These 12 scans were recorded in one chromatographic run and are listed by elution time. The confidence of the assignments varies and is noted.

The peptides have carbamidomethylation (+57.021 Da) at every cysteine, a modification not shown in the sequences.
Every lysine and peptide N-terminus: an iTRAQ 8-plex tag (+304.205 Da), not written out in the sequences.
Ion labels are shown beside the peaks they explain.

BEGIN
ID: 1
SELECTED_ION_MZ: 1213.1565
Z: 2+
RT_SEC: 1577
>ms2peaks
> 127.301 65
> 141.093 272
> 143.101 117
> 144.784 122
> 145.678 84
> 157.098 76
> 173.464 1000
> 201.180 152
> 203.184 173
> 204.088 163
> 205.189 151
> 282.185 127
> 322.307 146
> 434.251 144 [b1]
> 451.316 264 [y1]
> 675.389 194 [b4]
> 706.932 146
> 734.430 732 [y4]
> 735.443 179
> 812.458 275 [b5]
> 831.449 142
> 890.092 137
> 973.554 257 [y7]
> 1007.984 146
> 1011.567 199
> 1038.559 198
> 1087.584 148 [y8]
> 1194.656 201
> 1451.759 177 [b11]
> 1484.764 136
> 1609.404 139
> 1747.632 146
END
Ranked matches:
1. EAGLHVTTSHNPAAPGEK isolated at M+1 (probable, 90%)
Molecular formula: C91[13C]14H170N30[15N]2O33; Cleavages seen: 7 of 17; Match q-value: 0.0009

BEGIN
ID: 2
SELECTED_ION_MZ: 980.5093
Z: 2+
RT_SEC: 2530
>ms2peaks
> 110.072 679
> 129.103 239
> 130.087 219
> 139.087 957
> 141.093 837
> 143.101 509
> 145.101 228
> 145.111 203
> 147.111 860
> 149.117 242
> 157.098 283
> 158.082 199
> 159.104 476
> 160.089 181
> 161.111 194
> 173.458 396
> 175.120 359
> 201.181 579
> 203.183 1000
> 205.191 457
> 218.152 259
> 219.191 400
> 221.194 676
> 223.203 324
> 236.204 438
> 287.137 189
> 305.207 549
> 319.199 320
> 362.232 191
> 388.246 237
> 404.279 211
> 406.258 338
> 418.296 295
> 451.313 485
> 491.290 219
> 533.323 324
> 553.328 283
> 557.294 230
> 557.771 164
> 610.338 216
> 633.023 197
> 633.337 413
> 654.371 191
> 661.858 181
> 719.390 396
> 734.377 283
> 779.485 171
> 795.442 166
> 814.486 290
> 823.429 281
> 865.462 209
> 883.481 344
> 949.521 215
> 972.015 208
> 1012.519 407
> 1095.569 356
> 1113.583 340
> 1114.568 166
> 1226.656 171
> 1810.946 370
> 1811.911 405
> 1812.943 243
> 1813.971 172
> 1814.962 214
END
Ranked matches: no confident match

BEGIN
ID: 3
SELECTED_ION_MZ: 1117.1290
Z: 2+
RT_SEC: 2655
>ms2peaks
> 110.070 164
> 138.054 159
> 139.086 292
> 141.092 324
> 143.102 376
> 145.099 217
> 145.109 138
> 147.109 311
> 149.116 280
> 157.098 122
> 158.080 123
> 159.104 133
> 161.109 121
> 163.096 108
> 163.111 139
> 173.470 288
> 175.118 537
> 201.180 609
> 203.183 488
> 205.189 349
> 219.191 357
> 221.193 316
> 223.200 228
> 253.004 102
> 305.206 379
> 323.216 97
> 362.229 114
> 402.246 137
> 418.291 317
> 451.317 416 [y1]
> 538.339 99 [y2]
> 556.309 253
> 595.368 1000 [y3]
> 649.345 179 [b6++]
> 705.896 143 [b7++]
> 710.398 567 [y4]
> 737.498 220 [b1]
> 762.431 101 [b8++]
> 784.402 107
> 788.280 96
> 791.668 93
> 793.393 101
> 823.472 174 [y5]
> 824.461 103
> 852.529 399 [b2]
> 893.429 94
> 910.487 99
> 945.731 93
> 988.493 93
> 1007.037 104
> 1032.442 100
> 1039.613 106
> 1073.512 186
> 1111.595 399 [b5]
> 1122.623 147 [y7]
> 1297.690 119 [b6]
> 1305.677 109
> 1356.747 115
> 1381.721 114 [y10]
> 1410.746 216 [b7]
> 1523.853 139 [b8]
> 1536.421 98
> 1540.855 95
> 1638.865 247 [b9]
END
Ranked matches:
1. KDGSDWILN[Deamidated]GSK (secure, 99%)
Molecular formula: C78[13C]21H161N24[15N]3O30; Cleavages seen: 9 of 11; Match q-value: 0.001

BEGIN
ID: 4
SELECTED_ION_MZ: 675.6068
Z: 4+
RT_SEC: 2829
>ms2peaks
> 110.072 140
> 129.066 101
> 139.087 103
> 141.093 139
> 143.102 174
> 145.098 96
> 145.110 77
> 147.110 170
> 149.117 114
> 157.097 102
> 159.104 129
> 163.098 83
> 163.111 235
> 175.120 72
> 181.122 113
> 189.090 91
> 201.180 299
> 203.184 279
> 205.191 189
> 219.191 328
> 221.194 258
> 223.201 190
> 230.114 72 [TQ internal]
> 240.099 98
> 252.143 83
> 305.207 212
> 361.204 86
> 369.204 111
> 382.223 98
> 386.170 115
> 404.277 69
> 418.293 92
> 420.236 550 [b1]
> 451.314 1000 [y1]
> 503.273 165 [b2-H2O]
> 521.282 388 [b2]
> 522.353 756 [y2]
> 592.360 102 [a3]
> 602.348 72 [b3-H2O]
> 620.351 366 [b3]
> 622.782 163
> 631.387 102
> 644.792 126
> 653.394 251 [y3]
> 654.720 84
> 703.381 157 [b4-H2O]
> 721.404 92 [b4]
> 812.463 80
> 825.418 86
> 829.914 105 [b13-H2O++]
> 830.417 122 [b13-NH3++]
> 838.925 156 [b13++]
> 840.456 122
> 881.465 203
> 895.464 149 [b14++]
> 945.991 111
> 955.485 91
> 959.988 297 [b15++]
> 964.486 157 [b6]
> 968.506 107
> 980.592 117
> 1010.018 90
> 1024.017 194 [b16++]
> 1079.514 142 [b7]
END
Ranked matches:
1. DTVTQDN[Deamidated]GIRPSSLEQMAK (secure, 98%)
Molecular formula: C99[13C]14H191N31[15N]2O40S; Cleavages seen: 12 of 18; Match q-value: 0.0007; Protein match: Trifunctional enzyme subunit beta, mitochondrial (HADHB, A0A8D1ME30)

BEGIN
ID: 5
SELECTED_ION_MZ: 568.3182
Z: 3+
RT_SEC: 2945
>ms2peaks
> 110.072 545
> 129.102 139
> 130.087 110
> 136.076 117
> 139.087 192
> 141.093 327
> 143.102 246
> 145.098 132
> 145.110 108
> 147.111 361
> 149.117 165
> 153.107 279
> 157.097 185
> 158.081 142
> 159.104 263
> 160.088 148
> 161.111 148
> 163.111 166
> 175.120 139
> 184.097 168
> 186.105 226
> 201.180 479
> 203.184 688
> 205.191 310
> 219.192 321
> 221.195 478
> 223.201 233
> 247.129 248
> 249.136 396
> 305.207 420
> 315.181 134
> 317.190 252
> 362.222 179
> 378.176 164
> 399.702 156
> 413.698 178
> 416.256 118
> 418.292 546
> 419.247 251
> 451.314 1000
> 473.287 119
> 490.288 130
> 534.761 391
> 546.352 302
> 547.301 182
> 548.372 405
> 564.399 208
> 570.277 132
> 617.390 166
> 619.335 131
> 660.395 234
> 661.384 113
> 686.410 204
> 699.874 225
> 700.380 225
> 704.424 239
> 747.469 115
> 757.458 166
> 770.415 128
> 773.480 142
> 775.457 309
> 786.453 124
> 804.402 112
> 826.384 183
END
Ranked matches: not identified

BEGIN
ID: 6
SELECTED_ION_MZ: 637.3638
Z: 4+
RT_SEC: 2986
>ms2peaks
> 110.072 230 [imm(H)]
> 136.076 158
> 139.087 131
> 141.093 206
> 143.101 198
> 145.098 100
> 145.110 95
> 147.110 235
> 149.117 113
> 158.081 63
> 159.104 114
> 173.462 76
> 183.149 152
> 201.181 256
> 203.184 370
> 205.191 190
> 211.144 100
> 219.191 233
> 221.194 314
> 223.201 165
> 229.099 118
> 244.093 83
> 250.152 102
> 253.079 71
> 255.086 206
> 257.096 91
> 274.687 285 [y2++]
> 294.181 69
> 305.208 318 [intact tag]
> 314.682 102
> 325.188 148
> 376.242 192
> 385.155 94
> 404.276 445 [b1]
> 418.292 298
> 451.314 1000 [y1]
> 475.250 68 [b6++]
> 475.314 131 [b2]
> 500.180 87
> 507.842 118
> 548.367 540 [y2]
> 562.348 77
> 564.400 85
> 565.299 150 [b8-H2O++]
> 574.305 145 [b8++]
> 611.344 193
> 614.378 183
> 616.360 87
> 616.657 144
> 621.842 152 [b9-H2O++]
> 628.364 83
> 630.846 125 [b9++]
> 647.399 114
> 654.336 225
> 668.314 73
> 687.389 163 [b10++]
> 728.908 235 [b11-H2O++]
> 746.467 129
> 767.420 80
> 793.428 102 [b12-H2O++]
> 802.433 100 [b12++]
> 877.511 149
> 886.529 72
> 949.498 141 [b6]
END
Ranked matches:
1. VAPE[Dehydrated]EHPTLLTEAPLNPK (uncertain, 45%)
2. VAPEE[Dehydrated]HPTLLTEAPLNPK (uncertain, 45%)
These differ only in where the modification sits.

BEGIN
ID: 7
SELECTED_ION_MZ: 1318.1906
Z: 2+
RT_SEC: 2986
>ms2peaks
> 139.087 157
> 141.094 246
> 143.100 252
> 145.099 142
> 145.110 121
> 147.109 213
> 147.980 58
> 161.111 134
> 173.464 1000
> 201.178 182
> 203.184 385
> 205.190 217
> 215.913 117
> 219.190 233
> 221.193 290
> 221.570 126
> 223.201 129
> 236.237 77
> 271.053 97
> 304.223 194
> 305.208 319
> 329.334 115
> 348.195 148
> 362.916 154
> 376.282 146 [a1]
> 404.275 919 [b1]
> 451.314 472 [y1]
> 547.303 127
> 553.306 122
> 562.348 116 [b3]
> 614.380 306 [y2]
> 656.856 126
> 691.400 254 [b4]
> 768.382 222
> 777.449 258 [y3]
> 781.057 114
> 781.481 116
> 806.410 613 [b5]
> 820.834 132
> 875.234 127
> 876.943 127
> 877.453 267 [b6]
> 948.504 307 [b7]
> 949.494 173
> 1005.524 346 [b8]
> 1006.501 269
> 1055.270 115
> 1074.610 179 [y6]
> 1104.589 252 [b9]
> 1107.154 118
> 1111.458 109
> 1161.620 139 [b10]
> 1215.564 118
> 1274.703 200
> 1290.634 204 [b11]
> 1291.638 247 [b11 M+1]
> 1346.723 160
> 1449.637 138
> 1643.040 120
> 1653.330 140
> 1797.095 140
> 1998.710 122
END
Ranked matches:
1. VSAEN[Deamidated]AAGVGEPSSPTVYYK (secure, 99%)
Molecular formula: C103[13C]14H183N27[15N]2O39; Cleavages seen: 14 of 19; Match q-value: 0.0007

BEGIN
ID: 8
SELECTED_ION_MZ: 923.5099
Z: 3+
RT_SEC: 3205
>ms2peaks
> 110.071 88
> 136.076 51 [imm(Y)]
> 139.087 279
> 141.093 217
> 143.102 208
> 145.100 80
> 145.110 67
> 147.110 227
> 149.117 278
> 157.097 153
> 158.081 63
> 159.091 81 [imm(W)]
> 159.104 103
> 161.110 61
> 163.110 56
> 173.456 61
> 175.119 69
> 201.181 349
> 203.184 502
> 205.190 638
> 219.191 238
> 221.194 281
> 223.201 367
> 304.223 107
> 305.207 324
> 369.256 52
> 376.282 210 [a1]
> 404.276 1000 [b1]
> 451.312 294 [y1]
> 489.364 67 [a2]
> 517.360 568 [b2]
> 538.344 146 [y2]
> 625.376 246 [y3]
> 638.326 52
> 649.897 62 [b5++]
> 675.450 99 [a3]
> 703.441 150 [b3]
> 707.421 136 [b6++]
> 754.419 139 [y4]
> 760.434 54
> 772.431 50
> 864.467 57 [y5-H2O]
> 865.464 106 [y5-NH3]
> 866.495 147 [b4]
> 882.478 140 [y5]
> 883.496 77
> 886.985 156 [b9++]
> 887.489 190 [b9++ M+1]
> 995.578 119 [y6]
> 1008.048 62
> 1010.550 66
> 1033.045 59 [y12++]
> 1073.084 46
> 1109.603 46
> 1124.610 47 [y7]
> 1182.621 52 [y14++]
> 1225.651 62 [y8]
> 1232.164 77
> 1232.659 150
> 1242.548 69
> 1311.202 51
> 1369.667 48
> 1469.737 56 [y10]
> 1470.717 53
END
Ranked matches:
1. VLWYKDETEIQESSK isolated at M+1 (secure, 99%)
Molecular formula: C104[13C]21H199N28[15N]3O38; Cleavages seen: 14 of 14; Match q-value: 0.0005

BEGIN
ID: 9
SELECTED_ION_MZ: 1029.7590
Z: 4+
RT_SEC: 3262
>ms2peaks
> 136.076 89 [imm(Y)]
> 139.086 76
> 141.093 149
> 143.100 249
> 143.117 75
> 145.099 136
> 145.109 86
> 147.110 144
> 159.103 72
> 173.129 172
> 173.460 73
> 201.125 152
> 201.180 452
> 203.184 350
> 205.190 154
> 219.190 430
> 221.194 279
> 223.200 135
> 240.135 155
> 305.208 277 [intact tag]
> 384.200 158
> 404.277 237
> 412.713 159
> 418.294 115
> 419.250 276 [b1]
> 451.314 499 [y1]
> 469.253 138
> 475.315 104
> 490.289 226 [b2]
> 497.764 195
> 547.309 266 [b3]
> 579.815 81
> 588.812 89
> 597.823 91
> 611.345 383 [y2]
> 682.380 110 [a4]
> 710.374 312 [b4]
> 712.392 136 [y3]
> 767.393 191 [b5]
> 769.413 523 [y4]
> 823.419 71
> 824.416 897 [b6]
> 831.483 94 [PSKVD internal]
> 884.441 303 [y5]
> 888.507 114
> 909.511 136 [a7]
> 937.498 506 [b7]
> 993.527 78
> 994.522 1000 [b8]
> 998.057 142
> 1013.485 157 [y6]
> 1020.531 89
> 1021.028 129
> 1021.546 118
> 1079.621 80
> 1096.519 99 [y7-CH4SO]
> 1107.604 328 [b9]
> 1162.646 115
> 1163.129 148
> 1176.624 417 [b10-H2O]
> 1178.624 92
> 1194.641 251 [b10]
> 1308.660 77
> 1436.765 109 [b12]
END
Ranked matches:
1. NAGYGGLGLSIEGPSKVDINCEDM[Oxidation]EDGTCK isolated at M+1 (favoured, 80%)
2. NAGYGGLGLSIEGP[Oxidation]SKVDINCEDMEDGTCK isolated at M+1 (outside chance, 15%)
3. NAGYGGLGLSIEGPSKVDIN[Deamidated]CEDM[Oxidation]EDGTCK (outside chance, 5%)

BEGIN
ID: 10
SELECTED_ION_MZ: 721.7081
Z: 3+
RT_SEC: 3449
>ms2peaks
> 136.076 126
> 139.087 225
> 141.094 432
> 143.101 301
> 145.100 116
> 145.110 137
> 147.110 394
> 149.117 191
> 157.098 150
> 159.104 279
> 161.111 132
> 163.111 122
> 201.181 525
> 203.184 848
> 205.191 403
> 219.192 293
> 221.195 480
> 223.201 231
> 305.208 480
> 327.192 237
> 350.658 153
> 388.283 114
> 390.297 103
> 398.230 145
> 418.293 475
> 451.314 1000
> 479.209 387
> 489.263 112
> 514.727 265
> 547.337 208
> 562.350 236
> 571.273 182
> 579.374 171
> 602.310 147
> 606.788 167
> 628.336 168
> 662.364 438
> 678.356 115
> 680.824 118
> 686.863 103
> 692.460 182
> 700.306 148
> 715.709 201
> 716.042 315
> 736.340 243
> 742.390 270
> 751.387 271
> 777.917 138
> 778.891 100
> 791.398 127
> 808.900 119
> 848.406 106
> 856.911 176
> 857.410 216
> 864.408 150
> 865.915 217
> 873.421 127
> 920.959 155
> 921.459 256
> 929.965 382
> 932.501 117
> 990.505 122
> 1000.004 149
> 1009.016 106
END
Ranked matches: none found

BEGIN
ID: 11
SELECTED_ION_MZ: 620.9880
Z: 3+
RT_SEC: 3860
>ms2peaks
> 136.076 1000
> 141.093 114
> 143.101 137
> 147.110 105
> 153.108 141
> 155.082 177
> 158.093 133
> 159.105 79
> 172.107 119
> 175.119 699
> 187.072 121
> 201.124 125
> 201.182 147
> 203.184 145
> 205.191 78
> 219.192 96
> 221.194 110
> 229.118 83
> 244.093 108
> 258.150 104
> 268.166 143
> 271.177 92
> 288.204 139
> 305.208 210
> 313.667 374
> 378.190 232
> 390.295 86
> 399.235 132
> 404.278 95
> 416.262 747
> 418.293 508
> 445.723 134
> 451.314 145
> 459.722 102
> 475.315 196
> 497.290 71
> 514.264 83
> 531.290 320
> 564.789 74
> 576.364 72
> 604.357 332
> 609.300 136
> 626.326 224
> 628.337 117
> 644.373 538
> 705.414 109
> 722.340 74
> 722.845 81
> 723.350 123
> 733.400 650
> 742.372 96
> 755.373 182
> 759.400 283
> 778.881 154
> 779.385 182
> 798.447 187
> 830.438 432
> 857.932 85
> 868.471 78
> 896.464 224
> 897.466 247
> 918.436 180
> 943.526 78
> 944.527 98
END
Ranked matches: none found

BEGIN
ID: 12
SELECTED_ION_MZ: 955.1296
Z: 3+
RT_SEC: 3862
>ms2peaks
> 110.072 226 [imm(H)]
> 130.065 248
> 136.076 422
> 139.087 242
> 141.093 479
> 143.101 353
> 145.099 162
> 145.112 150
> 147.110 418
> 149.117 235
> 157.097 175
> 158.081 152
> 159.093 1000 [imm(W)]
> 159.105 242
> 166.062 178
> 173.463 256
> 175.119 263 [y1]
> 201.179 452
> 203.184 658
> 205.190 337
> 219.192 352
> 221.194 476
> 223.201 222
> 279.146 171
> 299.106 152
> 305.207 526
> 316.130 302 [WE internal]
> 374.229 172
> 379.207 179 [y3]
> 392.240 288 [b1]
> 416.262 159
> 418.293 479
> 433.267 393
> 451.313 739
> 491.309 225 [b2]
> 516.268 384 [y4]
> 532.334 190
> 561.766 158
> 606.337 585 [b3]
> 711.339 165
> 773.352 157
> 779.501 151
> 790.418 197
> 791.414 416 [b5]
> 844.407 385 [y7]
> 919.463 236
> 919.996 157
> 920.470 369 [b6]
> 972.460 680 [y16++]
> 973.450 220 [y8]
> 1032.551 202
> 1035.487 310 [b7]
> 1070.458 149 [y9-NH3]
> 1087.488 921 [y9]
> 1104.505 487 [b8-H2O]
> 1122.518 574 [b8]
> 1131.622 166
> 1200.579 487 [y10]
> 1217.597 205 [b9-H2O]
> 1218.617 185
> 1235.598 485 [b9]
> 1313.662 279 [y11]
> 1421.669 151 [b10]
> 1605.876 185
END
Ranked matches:
1. SVDGQEDSIWELLNQ[Deamidated]AQEHFGR (uncertain, 60%)
2. SVDGQEDSIWELLN[Deamidated]QAQEHFGR (outside chance, 35%)
These differ only in where the modification sits.

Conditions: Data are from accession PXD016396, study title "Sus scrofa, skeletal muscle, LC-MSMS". The material is from Sus scrofa domesticus. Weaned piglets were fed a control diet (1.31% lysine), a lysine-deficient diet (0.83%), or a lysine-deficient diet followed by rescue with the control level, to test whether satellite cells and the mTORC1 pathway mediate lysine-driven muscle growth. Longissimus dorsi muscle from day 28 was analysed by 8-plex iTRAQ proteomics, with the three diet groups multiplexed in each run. Sample details: run type: fraction series; strain: Duroc x Landrace x Large White crossbred; material: longissimus dorsi skeletal muscle; multiplexed diets: control (1.31% lysine), lysine deficiency (0.83% lysine), lysine rescue, pooled reference; fraction: 10. Protease: trypsin. Instrument and fragmentation method: Orbitrap Fusion, HCD.